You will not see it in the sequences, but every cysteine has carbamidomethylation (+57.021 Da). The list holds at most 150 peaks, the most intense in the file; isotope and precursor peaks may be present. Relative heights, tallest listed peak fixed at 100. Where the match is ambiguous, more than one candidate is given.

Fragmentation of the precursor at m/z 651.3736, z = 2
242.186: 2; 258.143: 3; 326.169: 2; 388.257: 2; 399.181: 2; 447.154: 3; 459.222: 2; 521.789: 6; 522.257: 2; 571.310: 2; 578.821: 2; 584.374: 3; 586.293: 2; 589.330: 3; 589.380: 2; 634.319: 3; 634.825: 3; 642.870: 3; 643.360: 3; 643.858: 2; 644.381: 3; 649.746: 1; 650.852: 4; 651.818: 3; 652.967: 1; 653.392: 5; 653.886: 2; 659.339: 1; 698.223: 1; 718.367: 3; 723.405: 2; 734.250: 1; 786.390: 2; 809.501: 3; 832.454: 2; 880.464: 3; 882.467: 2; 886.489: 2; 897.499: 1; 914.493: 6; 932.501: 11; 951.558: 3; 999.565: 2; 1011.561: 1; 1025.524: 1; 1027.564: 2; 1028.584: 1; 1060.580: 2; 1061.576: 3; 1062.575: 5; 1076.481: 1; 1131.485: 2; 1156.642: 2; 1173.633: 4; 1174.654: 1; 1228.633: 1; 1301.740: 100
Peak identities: 242.19: b2, 258.14: y2-NH3, 388.26: y3, 521.79: y9-H2O^2, 571.31: y5-H2O, 578.82: y10-NH3^2, 584.37: b5, 589.33: y5, 642.87: parent-NH3^2, 718.37: y6, 914.49: b8, 932.50: y8, 1027.56: b9, 1060.58: y9, 1156.64: y10-NH3, 1173.63: y10, 1301.74: parent
Candidates, best first:
1) KLQTIENSIQK (99%)
Chemical formula: C56H100N16O19
Matched intensity: 65%
Backbone bonds with an ion: 7 of 10
Measured neutral mass: 1300.733 Da
Residues whose order the peaks leave open: T4-I5, N7-S8, Q10-K11

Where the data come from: The sample analysed here came from Flavobacterium johnsoniae. The sample: medium: CYE medium. The protease here was trypsin. Acquisition instrument: timsTOF Pro.